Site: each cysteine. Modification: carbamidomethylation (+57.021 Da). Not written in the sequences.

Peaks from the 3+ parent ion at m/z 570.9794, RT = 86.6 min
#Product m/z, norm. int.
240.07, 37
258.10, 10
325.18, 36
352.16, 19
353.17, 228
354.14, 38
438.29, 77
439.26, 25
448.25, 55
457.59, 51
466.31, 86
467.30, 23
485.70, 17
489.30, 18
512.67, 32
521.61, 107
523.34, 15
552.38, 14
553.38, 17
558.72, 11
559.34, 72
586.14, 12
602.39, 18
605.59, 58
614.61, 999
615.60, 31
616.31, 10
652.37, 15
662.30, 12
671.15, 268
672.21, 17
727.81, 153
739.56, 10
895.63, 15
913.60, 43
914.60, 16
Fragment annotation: 913.60 y7, 457.59 y7 2+, 521.61 y8 2+ +K, 614.61 y10 2+ +GE, 671.15 y11 2+ +I, 727.81 y12 2+ +L, 605.59 y10-H2O 2+, 240.07 b2-H2O, 353.17 b3-H2O, 466.31 b4-H2O, 914.60 y7 isotope
Sequence: EQLIGEKPTLIHFW (confident, 99%)
Modifications: none; Elemental formula: C82H123N19O21; Theoretical neutral mass: 1709.9141 Da; Matched intensity: 77%; From protein: Thiol-disulfide isomerase/thioredoxin (HNR31_000930, A0A7V9Z501); Measured neutral mass: 1709.916 Da

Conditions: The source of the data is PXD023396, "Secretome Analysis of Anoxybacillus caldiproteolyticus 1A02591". Sample from Thermaerobacillus caldiproteolyticus. Experimental condition: strain: 1A02591; material: culture supernatant (secretome); medium: casein medium (0.3% casein, 0.2% yeast extract, artificial seawater, pH 7.5); time: 12 h growth at 55°C; extract: TCA/acetone precipitated proteins, trypsin digest; genome: JAEILW000000000. The digestion used trypsin. For these measurements the instrument was LTQ Orbitrap Elite and fragmentation was done by CID. MS2 resolution: low (0.5 m/z tolerance).